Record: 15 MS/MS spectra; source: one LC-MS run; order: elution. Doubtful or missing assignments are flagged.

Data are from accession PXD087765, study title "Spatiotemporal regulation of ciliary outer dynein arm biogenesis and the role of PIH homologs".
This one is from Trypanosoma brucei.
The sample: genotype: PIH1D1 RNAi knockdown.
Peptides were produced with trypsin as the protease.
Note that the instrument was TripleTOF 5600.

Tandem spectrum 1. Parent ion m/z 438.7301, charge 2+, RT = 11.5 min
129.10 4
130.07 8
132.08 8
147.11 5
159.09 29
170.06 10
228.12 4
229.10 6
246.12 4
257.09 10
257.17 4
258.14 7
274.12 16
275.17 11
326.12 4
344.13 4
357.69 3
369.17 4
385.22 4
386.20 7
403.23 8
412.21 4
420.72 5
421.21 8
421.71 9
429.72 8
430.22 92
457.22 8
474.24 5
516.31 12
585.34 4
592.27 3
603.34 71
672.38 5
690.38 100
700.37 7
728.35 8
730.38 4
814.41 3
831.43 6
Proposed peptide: WSSLQQK (high, 98%)
PTMs: none | Mass error: -5.1 ppm | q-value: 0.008 | Protein's organism: Trypanosoma brucei | Residues whose order the peaks leave open: none
Fragment matches:
129.10 4 y1-H2O
130.07 8 ?
132.08 8 ?
147.11 5 y1
159.09 29 Imm-W
170.06 10 ?
228.12 4 ?
229.10 6 ?
246.12 4 a2
257.09 10 ?
257.17 4 y2-H2O
258.14 7 y2-NH3
274.12 16 b2
275.17 11 y2
326.12 4 ?
344.13 4 ?
357.69 3 ?
369.17 4 ?
385.22 4 y3-H2O
386.20 7 y3-NH3
403.23 8 y3
412.21 4 ?
420.72 5 ?
421.21 8 ?
421.71 9 ?
429.72 8 precursor-H2O^2+
430.22 92 precursor-NH3^2+
457.22 8 ?
474.24 5 b4
516.31 12 y4
585.34 4 y5-H2O
592.27 3 ?
603.34 71 y5
672.38 5 y6-H2O
690.38 100 y6
700.37 7 ?
728.35 8 ?
730.38 4 ?
814.41 3 ?
831.43 6 ?

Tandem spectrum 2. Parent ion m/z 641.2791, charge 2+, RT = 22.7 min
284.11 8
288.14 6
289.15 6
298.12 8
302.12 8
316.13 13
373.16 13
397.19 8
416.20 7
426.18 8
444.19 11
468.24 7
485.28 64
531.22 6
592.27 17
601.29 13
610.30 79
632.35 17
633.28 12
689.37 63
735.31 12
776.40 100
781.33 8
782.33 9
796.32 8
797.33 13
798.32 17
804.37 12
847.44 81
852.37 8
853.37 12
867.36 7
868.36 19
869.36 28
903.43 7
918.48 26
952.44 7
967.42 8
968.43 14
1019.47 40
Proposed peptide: no confident match

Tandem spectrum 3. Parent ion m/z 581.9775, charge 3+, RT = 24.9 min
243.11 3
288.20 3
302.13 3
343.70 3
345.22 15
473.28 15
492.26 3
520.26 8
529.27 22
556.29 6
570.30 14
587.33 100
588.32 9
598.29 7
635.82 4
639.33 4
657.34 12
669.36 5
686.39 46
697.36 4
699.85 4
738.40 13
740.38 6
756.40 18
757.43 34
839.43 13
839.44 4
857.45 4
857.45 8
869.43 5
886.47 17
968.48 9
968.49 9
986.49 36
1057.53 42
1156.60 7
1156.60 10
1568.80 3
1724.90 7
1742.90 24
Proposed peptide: no peptide assigned

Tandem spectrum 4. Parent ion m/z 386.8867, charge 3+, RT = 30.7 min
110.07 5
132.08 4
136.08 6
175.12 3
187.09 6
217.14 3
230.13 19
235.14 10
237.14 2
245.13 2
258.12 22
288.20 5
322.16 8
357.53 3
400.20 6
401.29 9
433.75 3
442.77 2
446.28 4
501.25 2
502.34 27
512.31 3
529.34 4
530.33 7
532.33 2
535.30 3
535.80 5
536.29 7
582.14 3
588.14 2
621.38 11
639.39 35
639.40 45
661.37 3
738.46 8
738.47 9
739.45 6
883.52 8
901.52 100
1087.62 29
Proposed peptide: AWYVHTILR (high, 98%)
PTMs: none | Mass error: +3.2 ppm | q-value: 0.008 | Protein's organism: Trypanosoma brucei | Residues whose order the peaks leave open: none
Fragment matches:
110.07 5 Imm-H
132.08 4 ?
136.08 6 Imm-Y
175.12 3 y1
187.09 6 ?
217.14 3 ?
230.13 19 a2
235.14 10 ?
237.14 2 int. VH
245.13 2 ?
258.12 22 b2
288.20 5 y2
322.16 8 ?
357.53 3 ?
400.20 6 int. YVH
401.29 9 y3
433.75 3 ?
442.77 2 ?
446.28 4 ?
501.25 2 int. YVHT
502.34 27 y4
512.31 3 ?
529.34 4 ?
530.33 7 ?
532.33 2 ?
535.30 3 y8-H2O^2+
535.80 5 y8-NH3^2+
536.29 7 ?
582.14 3 ?
588.14 2 ?
621.38 11 y5-H2O
639.39 35 y5
639.40 45 ?
661.37 3 ?
738.46 8 y6
738.47 9 ?
739.45 6 y6 13C
883.52 8 y7-H2O
901.52 100 y7
1087.62 29 y8

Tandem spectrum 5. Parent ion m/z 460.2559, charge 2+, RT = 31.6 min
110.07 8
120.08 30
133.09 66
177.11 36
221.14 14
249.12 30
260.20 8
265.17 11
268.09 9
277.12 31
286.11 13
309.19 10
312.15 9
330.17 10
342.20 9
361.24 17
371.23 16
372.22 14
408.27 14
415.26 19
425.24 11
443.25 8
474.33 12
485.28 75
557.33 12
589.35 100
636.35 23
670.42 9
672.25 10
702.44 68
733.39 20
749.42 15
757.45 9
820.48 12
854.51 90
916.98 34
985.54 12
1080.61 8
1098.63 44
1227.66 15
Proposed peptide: unidentified

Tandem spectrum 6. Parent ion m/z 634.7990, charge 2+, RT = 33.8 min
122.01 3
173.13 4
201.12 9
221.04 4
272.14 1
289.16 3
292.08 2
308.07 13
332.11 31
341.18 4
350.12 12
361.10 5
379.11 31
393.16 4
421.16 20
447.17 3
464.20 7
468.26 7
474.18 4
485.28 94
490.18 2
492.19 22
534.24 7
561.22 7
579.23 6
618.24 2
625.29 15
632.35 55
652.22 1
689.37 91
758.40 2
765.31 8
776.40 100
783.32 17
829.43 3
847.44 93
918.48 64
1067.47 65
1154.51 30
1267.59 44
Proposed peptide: none found

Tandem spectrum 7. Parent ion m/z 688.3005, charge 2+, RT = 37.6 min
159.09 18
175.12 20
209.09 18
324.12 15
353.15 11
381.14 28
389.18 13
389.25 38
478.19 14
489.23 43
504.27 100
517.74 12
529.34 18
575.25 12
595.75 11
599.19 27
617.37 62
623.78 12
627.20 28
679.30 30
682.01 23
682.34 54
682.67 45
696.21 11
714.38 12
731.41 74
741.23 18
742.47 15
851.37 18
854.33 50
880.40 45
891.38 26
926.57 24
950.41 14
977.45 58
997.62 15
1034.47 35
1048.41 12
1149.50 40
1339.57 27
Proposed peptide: EPDGPC(+45.99)NIDTIR (high, 99%)
PTMs: methylthio (MMTS) blocking on C6 | Mass error: -3.2 ppm | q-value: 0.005 | Protein's organism: Trypanosoma brucei | Residues whose order the peaks leave open: T10-I11
Fragment matches:
159.09 18 ?
175.12 20 y1
209.09 18 b2-H2O
324.12 15 b3-H2O
353.15 11 ?
381.14 28 b4-H2O
389.18 13 ?
389.25 38 y3
478.19 14 b5-H2O
489.23 43 y8^2+
504.27 100 y4
517.74 12 y9^2+
529.34 18 ?
575.25 12 y10^2+
595.75 11 ?
599.19 27 ?
617.37 62 y5
623.78 12 y11^2+
627.20 28 b6-H2O
679.30 30 precursor-H2O^2+
682.01 23 ?
682.34 54 ?
682.67 45 ?
696.21 11 ?
714.38 12 y6-NH3
731.41 74 y6
741.23 18 b7-H2O
742.47 15 ?
851.37 18 ?
854.33 50 b8-H2O
880.40 45 y7
891.38 26 ?
926.57 24 ?
950.41 14 ?
977.45 58 y8
997.62 15 ?
1034.47 35 y9
1048.41 12 ?
1149.50 40 y10
1339.57 27 ?

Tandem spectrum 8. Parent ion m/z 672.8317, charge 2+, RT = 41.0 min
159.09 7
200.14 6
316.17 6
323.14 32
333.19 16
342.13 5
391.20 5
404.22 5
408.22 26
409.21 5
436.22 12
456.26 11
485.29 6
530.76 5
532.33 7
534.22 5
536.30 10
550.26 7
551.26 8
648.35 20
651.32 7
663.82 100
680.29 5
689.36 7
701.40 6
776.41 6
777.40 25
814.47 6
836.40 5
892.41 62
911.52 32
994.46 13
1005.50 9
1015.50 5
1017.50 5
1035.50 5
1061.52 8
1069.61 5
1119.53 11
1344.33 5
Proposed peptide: QPNIDEPFAWK (high, 98%)
PTMs: none | Mass error: -1.6 ppm | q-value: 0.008 | Protein's organism: Trypanosoma brucei | Residues whose order the peaks leave open: Q1-P2, P7-F8, W10-K11
Fragment matches:
159.09 7 Imm-W
200.14 6 ?
316.17 6 y2-NH3
323.14 32 b3-NH3
333.19 16 y2
342.13 5 int. DEP
391.20 5 ?
404.22 5 y3
408.22 26 ?
409.21 5 ?
436.22 12 b4-NH3
456.26 11 ?
485.29 6 ?
530.76 5 ?
532.33 7 ?
534.22 5 ?
536.30 10 ?
550.26 7 b5-H2O
551.26 8 b5-NH3
648.35 20 y5
651.32 7 ?
663.82 100 precursor-H2O^2+
680.29 5 b6-NH3
689.36 7 ?
701.40 6 ?
776.41 6 ?
777.40 25 y6
814.47 6 ?
836.40 5 ?
892.41 62 y7
911.52 32 ?
994.46 13 b9-H2O
1005.50 9 y8
1015.50 5 ?
1017.50 5 ?
1035.50 5 ?
1061.52 8 ?
1069.61 5 ?
1119.53 11 y9
1344.33 5 ?

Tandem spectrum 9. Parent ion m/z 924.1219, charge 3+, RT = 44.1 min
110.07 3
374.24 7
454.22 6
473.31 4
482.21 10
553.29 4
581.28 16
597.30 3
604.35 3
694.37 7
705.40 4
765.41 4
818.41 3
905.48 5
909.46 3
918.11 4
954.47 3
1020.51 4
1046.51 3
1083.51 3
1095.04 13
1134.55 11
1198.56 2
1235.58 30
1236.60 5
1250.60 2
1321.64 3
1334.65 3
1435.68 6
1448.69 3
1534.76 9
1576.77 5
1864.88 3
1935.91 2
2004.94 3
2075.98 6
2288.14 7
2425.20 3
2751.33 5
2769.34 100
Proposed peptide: no reliable match

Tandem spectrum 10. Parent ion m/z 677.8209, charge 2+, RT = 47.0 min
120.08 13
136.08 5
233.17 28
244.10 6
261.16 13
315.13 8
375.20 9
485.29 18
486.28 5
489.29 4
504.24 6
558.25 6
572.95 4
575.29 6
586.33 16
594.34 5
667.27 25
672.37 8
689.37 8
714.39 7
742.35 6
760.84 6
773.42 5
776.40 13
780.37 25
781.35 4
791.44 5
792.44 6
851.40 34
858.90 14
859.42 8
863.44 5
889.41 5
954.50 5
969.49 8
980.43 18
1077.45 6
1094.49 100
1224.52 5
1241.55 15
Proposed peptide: IFNEALC(+45.99)EELK (fairly high, 90%)
PTMs: methylthio (MMTS) blocking on C7 | Mass error: -2.7 ppm | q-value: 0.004 | Protein's organism: Trypanosoma brucei | Residues whose order the peaks leave open: C7-K11
Fragment matches:
120.08 13 Imm-F
136.08 5 ?
233.17 28 a2
244.10 6 ?
261.16 13 b2
315.13 8 int. NEA
375.20 9 b3
485.29 18 ?
486.28 5 ?
489.29 4 ?
504.24 6 b4
558.25 6 b5-NH3
572.95 4 ?
575.29 6 b5
586.33 16 ?
594.34 5 ?
667.27 25 y5
672.37 8 ?
689.37 8 ?
714.39 7 ?
742.35 6 ?
760.84 6 ?
773.42 5 ?
776.40 13 ?
780.37 25 y6
781.35 4 ?
791.44 5 ?
792.44 6 ?
851.40 34 y7
858.90 14 ?
859.42 8 ?
863.44 5 ?
889.41 5 ?
954.50 5 ?
969.49 8 ?
980.43 18 y8
1077.45 6 b9-H2O
1094.49 100 y9
1224.52 5 y10-NH3
1241.55 15 y10

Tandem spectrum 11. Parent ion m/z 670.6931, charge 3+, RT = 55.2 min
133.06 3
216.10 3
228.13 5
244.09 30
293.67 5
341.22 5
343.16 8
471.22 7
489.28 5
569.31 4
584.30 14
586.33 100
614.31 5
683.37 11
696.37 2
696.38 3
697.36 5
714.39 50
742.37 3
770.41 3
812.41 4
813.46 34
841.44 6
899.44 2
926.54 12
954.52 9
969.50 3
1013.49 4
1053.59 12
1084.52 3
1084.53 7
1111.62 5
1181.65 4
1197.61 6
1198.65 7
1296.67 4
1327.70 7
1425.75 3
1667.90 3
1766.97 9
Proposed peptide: unassigned

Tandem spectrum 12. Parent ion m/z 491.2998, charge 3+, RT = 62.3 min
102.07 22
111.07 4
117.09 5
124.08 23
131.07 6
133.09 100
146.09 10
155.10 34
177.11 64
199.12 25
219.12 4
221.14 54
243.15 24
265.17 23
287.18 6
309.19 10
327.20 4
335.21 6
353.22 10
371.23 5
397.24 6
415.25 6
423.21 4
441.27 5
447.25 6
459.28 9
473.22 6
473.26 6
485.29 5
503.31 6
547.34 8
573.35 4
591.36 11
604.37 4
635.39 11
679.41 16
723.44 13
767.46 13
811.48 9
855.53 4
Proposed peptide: no reliable match

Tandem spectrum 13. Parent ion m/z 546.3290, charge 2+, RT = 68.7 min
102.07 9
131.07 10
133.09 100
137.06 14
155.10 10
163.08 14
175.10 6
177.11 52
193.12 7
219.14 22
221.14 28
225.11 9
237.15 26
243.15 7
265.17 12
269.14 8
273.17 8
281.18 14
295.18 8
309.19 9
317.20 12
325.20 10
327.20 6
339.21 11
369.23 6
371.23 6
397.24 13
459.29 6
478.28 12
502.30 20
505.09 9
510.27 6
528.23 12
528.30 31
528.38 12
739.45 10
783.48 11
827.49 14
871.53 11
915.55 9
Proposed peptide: none found

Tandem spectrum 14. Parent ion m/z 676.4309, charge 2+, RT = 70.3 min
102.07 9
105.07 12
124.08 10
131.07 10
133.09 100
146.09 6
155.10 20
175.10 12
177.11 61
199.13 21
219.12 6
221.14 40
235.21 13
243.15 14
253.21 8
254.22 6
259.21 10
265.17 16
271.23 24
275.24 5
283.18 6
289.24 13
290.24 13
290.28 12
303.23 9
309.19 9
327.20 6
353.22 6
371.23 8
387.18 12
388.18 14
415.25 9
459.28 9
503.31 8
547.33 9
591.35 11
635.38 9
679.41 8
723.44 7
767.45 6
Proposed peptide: unknown

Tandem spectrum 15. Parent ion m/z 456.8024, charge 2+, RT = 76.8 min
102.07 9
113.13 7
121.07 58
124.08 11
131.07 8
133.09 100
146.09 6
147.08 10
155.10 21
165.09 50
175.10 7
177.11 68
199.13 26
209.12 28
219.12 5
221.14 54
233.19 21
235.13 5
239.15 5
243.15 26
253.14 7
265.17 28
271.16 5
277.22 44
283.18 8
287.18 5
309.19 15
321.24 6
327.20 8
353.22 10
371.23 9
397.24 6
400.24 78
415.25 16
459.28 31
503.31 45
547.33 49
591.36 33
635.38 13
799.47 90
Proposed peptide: no reliable match